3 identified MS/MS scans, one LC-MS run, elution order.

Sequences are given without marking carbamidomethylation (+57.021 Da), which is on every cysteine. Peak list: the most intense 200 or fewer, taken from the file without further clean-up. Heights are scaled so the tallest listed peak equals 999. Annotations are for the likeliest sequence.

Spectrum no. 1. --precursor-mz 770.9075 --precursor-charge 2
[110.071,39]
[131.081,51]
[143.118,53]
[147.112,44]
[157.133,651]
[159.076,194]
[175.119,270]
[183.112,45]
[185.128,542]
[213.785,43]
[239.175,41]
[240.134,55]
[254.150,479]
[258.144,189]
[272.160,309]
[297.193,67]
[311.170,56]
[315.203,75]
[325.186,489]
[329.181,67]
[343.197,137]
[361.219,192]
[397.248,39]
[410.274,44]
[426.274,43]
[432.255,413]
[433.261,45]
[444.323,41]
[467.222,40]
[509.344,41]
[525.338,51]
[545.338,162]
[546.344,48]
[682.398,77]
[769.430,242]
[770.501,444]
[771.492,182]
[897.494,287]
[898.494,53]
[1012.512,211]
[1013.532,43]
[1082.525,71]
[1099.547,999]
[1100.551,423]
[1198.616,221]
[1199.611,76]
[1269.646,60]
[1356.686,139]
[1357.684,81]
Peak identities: 1099.547 -> y10, 157.133 -> a2, 185.128 -> b2, 325.186 -> b4-H2O, 254.150 -> b3-H2O, 1100.551 -> y10 isotope, 432.255 -> y4, 272.160 -> b3, 897.494 -> y8, 175.119 -> y1, 1198.616 -> y11, 1012.512 -> y9, 159.076 -> int SA, 361.219 -> y3, 258.144 -> int SAV, 545.338 -> y5, 1356.686 -> y13, 343.197 -> b4, 1357.684 -> y13 isotope, 682.398 -> y6, 1199.611 -> y11 isotope, 315.203 -> a4, 1082.525 -> y10-NH3, 1269.646 -> y12, 240.134 -> int SAV-H2O, 898.494 -> y8 isotope, 131.081 -> int SA-CO, 546.344 -> y5 isotope, 433.261 -> y4 isotope, 110.071 -> imm. H
Leading candidate: ALSAVSDQSHIASVR (confident, 99%)
Monoisotopic mass: 1539.8005 Da | Cleavages seen: 11 of 14 | Residues whose order the peaks leave open: A1-L2, Q8-S9, S13-V14

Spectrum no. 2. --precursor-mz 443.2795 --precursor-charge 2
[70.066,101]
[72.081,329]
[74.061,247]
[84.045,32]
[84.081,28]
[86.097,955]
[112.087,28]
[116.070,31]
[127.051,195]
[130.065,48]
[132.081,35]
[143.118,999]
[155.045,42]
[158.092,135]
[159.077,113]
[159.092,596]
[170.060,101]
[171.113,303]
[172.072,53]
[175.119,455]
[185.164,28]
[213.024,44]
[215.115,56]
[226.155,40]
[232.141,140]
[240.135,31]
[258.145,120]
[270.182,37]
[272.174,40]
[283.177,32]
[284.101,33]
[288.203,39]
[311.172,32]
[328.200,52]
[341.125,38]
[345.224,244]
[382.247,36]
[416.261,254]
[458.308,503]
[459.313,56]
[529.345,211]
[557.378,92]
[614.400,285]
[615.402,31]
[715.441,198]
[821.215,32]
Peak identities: 143.118 -> a2, 86.097 -> imm. L/I, 458.308 -> y4, 175.119 -> y1, 72.081 -> imm. V, 171.113 -> b2, 614.400 -> y6, 74.061 -> imm. T, 345.224 -> y3, 715.441 -> y7, 232.141 -> y2, 158.092 -> y1-NH3, 258.145 -> int TGV, 159.077 -> int TG, 557.378 -> y5, 215.115 -> y2-NH3, 459.313 -> y4 isotope, 328.200 -> y3-NH3, 270.182 -> int GVI, 311.172 -> b4-H2O, 615.402 -> y6 isotope, 240.135 -> int TGV-H2O, 112.087 -> imm. R-NH3
Leading candidate: GLTGVILGR (confident, 99%)
Monoisotopic mass: 884.5444 Da | Cleavages seen: 7 of 8 | Residues whose order the peaks leave open: G1-L2

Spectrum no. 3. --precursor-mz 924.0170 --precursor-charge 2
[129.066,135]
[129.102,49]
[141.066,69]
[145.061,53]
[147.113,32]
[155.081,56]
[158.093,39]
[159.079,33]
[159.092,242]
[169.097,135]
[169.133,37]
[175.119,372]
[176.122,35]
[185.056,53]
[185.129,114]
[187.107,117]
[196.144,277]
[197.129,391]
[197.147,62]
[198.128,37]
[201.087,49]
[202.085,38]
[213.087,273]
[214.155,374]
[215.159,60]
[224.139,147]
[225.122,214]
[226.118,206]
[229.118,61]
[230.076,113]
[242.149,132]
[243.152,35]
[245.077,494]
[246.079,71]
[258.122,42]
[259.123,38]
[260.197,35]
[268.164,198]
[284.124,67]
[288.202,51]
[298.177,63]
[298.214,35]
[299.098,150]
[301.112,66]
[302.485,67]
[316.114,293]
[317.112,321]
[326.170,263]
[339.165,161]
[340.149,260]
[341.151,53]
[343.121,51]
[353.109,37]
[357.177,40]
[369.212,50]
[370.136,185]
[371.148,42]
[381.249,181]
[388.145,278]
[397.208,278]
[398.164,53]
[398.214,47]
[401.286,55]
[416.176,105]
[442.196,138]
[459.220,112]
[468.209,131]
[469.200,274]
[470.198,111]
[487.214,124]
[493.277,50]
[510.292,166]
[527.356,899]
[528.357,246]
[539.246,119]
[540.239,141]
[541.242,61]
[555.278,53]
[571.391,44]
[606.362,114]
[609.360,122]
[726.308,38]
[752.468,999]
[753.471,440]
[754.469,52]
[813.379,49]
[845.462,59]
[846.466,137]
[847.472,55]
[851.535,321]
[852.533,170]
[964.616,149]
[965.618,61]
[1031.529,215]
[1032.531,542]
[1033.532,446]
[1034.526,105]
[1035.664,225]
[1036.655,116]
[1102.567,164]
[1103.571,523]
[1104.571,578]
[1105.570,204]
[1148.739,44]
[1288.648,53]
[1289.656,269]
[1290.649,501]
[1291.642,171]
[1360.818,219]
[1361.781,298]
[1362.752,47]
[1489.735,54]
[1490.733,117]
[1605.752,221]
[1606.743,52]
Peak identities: 752.468 -> y7, 527.356 -> y5, 753.471 -> y7 isotope, 851.535 -> y8, 397.208 -> int APDI, 469.200 -> b6-H2O, 326.170 -> int PDI, 528.357 -> y5 isotope, 1035.664 -> y10, 1360.818 -> y13, 226.118 -> b3-H2O, 268.164 -> int PGL, 381.249 -> int AIVP, 852.533 -> y8 isotope, 510.292 -> int PDIAI, 964.616 -> y9, 169.097 -> b2-H2O, 487.214 -> b6, 609.360 -> int PDIAIV, 187.107 -> b2, 606.362 -> int PQPGLL, 230.076 -> int GGD, 459.220 -> a6, 416.176 -> b5, 284.124 -> int DAP, 301.112 -> int GGDA, 965.618 -> y9 isotope, 398.164 -> b5-H2O, 754.469 -> y7 2nd isotope, 493.277 -> int PQPGL, 129.102 -> y1-H2O, 398.214 -> int APDI isotope, 1148.739 -> y11, 298.214 -> int IAI, 260.197 -> y2, 147.113 -> y1
Leading candidate: VSGGDAPDIAIVPQPGLLK (confident, 99%)
Monoisotopic mass: 1846.0200 Da | Cleavages seen: 11 of 18 | Residues whose order the peaks leave open: V1-S2, G3-D5, P7-D8, P13-Q14, P15-L17
Probable co-eluting peptide: QLDEAWAGENCGLLLR, 2+, precursor 922.95. Ions: 175.119 -> y1, 242.149 -> b2, 288.202 -> y2, 357.177 -> b3, 401.286 -> y3, 571.391 -> y5, 845.462 -> y7, 1031.529 -> y9, 1102.567 -> y10, 1288.648 -> y11

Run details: Sample organism: Microbacterium sp. LEw-1055. Conditions of this sample: strain: Viu22. Peptides were produced with trypsin as the protease. Source instrument: Q Exactive HF.